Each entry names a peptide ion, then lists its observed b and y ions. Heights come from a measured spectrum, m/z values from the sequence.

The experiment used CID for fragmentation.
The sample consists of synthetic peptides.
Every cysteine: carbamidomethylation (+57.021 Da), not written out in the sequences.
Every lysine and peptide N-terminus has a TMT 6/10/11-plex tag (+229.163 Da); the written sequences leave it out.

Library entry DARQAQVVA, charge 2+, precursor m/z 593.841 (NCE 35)
189.123 1 y2
288.192 1 y3
345.197 19 b1
350.701 3 b4²⁺
386.219 5 b5²⁺
450.248 48 b6²⁺
487.287 2 y5
499.783 100 b7²⁺
549.317 89 b8²⁺
572.335 10 b3
771.447 5 y7
842.484 27 y8
899.490 7 b6
998.558 6 b7

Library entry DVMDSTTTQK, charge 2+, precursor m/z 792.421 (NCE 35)
345.197 23 b1
376.276 81 y1
444.266 12 b2
504.334 12 y2
505.272 12 y7²⁺
570.792 8 y8²⁺
575.306 19 b3
605.382 42 y3
620.326 19 y9²⁺
690.333 100 b4
706.430 31 y4
777.365 96 b5
807.477 8 y5
878.413 8 b6
894.509 81 y6
979.460 81 b7
1009.536 19 y7
1080.508 4 b8
1140.577 19 y8
1208.567 23 b9
1239.645 23 y9

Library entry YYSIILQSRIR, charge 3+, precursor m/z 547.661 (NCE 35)
175.119 18 y1
266.172 2 y4²⁺
288.203 7 y2
330.201 3 y5²⁺
386.743 12 y6²⁺
393.234 7 b1
443.285 11 y7²⁺
444.304 6 y3
499.827 7 y8²⁺
531.336 31 y4
543.343 2 y9²⁺
556.297 7 b2
624.875 37 y10²⁺
643.329 43 b3
659.395 22 y5
677.390 100 b9²⁺
733.932 66 b10²⁺
756.413 85 b4
772.479 17 y6
869.497 52 b5
885.563 2 y7
982.581 9 b6

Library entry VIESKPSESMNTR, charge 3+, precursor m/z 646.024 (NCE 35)
276.167 2 y2
329.239 26 b1
390.210 2 y3
442.323 14 b2
461.208 2 y8²⁺
508.331 93 b5²⁺
521.250 7 y4
556.858 5 b6²⁺
571.365 40 b3
600.374 16 b7²⁺
608.282 47 y5
639.837 37 y9²⁺
658.397 7 b4
664.895 51 b8²⁺
683.353 74 y10²⁺
708.411 28 b9²⁺
737.325 7 y6
747.875 33 y11²⁺
773.931 21 b10²⁺
804.417 100 y12²⁺
824.357 12 y7
830.953 30 b11²⁺
881.477 58 b12²⁺
921.409 63 y8
1015.655 5 b5

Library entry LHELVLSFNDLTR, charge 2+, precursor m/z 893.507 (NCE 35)
276.167 4 y2
343.254 47 b1
389.251 49 y3
426.714 2 y7²⁺
467.800 1 b6²⁺
480.313 48 b2
483.256 1 y8²⁺
504.278 5 y4
511.316 2 b7²⁺
532.790 2 y9²⁺
589.332 1 y10²⁺
609.356 79 b3
618.321 8 y5
641.871 4 b9²⁺
653.854 2 y11²⁺
699.385 15 b10²⁺
722.440 84 b4
755.927 6 b11²⁺
765.389 37 y6
806.451 7 b12²⁺
821.508 93 b5
852.421 100 y7
934.592 59 b6
965.505 92 y8
1021.624 19 b7
1064.573 79 y9
1168.693 3 b8
1177.658 95 y10
1282.736 9 b9
1306.700 48 y11
1397.763 41 b10
1443.759 80 y12
1510.847 7 b11
1611.894 8 b12

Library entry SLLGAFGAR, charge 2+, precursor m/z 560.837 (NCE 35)
175.119 18 y1
246.156 3 y2
289.656 8 y6²⁺
303.178 6 y3
317.202 32 b1
402.740 12 y8²⁺
430.286 43 b2
450.246 9 y4
521.283 10 y5
543.370 51 b3
578.305 60 y6
600.392 40 b4
671.429 100 b5
691.389 50 y7
804.473 42 y8
818.497 46 b6
875.519 53 b7
946.556 43 b8